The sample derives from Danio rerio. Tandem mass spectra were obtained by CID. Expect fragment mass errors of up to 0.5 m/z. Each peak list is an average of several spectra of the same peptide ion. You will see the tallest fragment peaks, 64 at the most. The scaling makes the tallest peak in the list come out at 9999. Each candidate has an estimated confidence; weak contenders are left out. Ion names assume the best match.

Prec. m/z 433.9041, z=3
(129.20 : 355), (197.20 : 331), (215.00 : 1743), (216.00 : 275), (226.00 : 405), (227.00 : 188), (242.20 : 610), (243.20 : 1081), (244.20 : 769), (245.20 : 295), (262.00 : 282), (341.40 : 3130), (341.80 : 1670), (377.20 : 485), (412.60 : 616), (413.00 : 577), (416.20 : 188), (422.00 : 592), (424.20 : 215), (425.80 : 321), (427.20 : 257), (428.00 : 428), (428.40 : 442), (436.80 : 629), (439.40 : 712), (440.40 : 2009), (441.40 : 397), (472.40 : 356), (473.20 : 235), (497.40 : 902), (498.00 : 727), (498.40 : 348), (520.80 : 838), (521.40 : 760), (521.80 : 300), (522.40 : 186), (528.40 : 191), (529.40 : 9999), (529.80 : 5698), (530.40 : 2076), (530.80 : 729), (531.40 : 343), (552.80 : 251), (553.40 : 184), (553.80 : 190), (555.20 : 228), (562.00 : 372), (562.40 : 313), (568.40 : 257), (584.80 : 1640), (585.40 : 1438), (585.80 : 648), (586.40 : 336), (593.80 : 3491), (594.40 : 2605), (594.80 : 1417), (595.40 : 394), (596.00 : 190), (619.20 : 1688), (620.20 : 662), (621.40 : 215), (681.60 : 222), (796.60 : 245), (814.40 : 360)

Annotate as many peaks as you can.
- y4, 440.40
- y6, 681.60
- y6^2, 341.40
- y7, 796.60
- y8^2, 472.40
- y9^2, 529.40
- y10^2, 593.80
- b2, 243.20
- b5, 619.20
- y10-H2O^2, 584.80
- a2, 215.00
- y4 13C, 441.40
- b5 13C, 620.20

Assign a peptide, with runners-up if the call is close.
{"IENM(+15.99)DLKPVPK": "very high, 99%"}

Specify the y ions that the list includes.
y4, y6, y7, y8, y9 and y10.

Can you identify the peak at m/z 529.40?
m/z: 529.40 | Ion: y9^2 | Description: the last 9 residues (NMDLKPVPK), charge 2+

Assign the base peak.
That's y9^2 at m/z 529.40, in other words the last 9 residues (NMDLKPVPK), charge 2+.

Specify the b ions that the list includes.
b2 and b5.